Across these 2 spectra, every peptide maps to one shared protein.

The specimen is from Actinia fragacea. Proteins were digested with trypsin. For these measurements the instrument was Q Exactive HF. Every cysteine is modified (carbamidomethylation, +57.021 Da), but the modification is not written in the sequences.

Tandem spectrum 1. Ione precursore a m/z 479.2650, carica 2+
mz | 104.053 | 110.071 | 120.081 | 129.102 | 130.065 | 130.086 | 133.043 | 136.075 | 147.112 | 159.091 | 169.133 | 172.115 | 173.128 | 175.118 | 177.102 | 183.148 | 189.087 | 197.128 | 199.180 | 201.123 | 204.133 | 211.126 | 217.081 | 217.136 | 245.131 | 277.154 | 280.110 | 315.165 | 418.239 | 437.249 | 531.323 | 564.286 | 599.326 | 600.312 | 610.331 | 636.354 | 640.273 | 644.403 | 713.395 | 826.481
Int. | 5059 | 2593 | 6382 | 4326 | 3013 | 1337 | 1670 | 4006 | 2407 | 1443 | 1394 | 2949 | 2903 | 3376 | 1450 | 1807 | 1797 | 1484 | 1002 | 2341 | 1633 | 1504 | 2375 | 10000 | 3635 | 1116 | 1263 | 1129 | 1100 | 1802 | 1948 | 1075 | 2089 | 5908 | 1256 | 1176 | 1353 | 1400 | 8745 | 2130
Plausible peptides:
- MLIYYVR	near certain
Labelled peaks: Imm-M at 104.05, Imm-Y at 136.08, y1 at 175.12, a2 at 217.14, b2 at 245.13, int. IY at 277.15, y3 at 437.25, y4 at 600.31, y5 at 713.40, y6 at 826.48

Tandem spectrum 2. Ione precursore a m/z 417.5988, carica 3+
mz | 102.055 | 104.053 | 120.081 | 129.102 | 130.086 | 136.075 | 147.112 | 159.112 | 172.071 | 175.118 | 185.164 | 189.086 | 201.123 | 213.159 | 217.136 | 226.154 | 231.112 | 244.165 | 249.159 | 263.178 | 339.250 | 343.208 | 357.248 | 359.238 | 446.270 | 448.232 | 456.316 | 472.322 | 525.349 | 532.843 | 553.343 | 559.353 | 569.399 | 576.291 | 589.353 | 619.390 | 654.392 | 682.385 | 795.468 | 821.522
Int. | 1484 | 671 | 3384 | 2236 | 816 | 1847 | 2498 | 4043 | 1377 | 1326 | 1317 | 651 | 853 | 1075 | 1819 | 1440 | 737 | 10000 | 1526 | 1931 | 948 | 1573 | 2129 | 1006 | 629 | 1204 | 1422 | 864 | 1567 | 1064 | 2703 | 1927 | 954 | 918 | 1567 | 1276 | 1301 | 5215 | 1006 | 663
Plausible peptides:
- SVRPIEIVLPK	near certain
Labelled peaks: Imm-E at 102.06, y1-H2O at 129.10, y1-NH3 at 130.09, y1 at 147.11, a2 at 159.11, int. IV-CO at 185.16, int. IV at 213.16, y2-H2O at 226.15, y2 at 244.17, b3 at 343.21, y3 at 357.25, y4 at 456.32, a5 at 525.35, y9^2 at 532.84, b5 at 553.34, y5 at 569.40, a6 at 654.39, b6 at 682.39, b7 at 795.47

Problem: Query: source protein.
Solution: C3 and PZP-like alpha-2-macroglobulin domain-containing protein 8 (LOC116306501, A0A6P8J4K2, Actinia tenebrosa).